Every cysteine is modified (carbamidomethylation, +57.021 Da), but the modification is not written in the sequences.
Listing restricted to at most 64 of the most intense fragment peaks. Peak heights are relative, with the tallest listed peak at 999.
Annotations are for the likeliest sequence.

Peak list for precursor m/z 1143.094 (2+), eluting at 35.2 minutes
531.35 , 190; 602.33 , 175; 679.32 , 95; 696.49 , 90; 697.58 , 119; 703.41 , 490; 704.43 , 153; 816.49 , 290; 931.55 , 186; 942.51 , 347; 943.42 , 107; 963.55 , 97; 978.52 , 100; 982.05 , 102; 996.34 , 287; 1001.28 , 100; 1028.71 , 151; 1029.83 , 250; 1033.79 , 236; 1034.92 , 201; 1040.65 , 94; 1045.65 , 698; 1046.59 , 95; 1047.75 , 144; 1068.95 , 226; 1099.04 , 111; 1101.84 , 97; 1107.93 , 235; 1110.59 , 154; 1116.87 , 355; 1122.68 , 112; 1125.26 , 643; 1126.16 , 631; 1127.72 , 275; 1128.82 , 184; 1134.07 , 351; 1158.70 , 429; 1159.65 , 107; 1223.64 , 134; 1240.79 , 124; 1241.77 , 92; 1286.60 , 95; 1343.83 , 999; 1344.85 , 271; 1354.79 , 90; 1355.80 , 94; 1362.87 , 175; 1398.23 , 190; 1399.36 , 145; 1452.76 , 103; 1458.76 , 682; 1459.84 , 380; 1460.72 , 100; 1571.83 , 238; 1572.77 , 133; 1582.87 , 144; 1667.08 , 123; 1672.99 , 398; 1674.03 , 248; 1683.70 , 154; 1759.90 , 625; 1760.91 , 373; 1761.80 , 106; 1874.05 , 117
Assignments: y4+ (531.35); y5+ (602.33); b7-H2O+ (696.49); y6+ (703.41); y6+ M+1 (704.43); y7+ (816.49); y8+ (931.55); b9+ (942.51); b9+ M+1 (943.42); y18++ (1001.28); y19++ (1029.83); y9+ (1045.65); y9+ M+1 (1046.59); b11-NH3+ (1110.59); b11+ (1127.72); b11+ M+1 (1128.82); parent-H2O++ (1134.07); y10+ (1158.70); y10+ M+1 (1159.65); b12-NH3+ (1223.64); b12+ (1240.79); b12+ M+1 (1241.77); y11+ (1286.60); y12+ (1343.83); y12+ M+1 (1344.85); b13+ (1354.79); b13+ M+1 (1355.80); b14-NH3+ (1452.76); y13+ (1458.76); y13+ M+1 (1459.84); y14+ (1571.83); y14+ M+1 (1572.77); b15+ (1582.87); y15+ (1672.99); y15+ M+1 (1674.03); y16+ (1759.90); y16+ M+1 (1760.91)
Ranking: {"INGQISTLDGQINDLTANLER": "99%"}
Formula: C95H161N29O36; Share of listed intensity explained: 66%; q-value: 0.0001; Measured neutral mass: 2284.173 Da

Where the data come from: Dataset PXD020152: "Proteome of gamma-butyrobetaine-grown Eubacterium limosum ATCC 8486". Sample species: Eubacterium limosum. Experimental condition: strain: ATCC 8486; genome: CP019962.1; material: cells; treatment: gamma-butyrobetaine as growth substrate; dose: 50 mM; medium: defined anaerobic low salt medium. Cleavage enzyme: trypsin. For these measurements the instrument was Orbitrap Fusion. The fragment scans are low resolution (about ±0.5 m/z).